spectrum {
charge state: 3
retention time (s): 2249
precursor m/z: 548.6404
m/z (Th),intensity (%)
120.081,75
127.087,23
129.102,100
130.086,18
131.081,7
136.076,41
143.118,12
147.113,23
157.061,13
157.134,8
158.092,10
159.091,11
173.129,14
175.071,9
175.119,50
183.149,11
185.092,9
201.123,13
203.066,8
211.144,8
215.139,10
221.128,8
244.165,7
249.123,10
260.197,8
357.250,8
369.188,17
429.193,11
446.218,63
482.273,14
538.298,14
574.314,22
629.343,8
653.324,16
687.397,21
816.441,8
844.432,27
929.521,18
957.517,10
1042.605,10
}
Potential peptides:
1) RPDLFTGGLLKPC(pam)R, moderate
Peaks accounted for: 120.081 immonium F, 158.092 y(1)-17, 175.119 y(1), 221.128 internal FT-28, 249.123 internal FT, 369.188 b(3), 429.193 y(3)-17, 446.218 y(3), 482.273 b(4), 574.314 y(4), 629.343 b(5), 687.397 y(5), 816.441 a(8), 844.432 b(8), 929.521 a(9), 957.517 b(9)

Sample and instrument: Proteins were cut into peptides with trypsin. Fragmentation mode: HCD.